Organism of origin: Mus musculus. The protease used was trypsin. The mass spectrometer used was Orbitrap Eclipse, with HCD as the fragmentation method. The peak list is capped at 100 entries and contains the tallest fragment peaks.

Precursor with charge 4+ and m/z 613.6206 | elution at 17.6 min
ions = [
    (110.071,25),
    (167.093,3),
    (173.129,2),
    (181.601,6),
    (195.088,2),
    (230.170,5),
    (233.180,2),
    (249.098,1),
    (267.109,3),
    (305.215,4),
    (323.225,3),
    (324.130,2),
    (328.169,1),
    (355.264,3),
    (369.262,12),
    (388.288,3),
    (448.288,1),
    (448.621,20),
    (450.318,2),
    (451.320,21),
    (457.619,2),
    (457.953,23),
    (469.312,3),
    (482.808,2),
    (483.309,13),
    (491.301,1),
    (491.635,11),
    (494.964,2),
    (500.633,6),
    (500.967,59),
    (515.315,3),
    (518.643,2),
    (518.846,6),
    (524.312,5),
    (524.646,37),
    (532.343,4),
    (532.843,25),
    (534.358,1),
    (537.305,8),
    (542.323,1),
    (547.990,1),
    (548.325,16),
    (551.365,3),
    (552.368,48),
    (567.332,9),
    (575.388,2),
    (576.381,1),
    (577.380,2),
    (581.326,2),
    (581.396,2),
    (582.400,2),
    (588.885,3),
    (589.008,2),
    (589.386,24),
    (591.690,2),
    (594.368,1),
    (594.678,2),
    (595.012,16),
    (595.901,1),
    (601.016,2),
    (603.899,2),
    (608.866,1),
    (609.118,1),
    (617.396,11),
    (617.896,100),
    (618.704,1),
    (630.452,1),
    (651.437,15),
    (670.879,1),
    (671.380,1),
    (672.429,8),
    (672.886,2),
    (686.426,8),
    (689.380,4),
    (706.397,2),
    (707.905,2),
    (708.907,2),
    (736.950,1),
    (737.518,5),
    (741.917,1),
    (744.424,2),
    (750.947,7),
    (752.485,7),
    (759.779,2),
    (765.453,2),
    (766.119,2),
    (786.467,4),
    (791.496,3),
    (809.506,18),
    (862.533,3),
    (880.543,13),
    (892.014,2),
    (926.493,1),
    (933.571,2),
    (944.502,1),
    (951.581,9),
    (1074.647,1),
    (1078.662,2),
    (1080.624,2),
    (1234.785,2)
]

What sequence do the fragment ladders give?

The precursor has m/z 613.6206 and charge 4+, which gives a neutral mass of 2450.453 Da.

For the y series, read from the C-terminus and start from water plus a proton (19.018):
y1 451.320: +432.302 = K(+304.21)
y2 552.368: +101.048 = T
y3 651.437: +99.069 = V
y4 752.485: +101.048 = T
y5 809.506: +57.021 = G
y6 880.543: +71.037 = A
y7 951.581: +71.038 = A
y8 1080.624: +129.043 = E
Interval from the last y ion to the full peptide (MH+): 1370.84 = residues left unassigned

Take a proton (1.007) as the start and read the b series from the N-terminus:
b1 737.518: +736.511 = K(+304.21) with the terminal +304.21
b? 1234.785: +497.267 = residues left unassigned

Across the two ladders, b 1234.785 to the complement of y 1080.624: 137.06 = H

Putting the steps together: (+304.21)-K(+304.21){497.267}HEAAGTVTK(+304.21). This is not a full sequence.

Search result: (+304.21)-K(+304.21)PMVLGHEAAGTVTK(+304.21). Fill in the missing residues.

- PMVLG: calculated 497.267, observed 497.267
Its calculated mass is 2450.450 Da, and the precursor gives 2450.453.

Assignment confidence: 0.99
Peak annotations:
- 110.07: immonium H
- 167.09: int. GH-CO
- 195.09: int. GH
- 249.10: int. HE-H2O
- 267.11: int. HE
- 305.22: intact tag
- 324.13: int. GHE
- 328.17: int. PMV
- 369.26: b1^2
- 451.32: y1
- 457.95: b7^3
- 483.31: b3^2
- 500.97: b8^3
- 524.65: b9^3
- 532.84: b4^2
- 534.36: y2-H2O
- 548.33: b10^3
- 552.37: y2
- 567.33: b11^3
- 589.39: b5^2
- 601.02: b12^3
- 609.12: p-H2O^4
- 617.90: b6^2
- 651.44: y3
- 686.43: b7^2
- 737.52: b1
- 750.95: b8^2
- 752.49: y4
- 786.47: b9^2
- 791.50: y5-H2O
- 809.51: y5
- 862.53: y6-H2O
- 880.54: y6
- 892.01: b12-H2O^2
- 933.57: y7-H2O
- 951.58: y7
- 1080.62: y8
- 1234.79: b6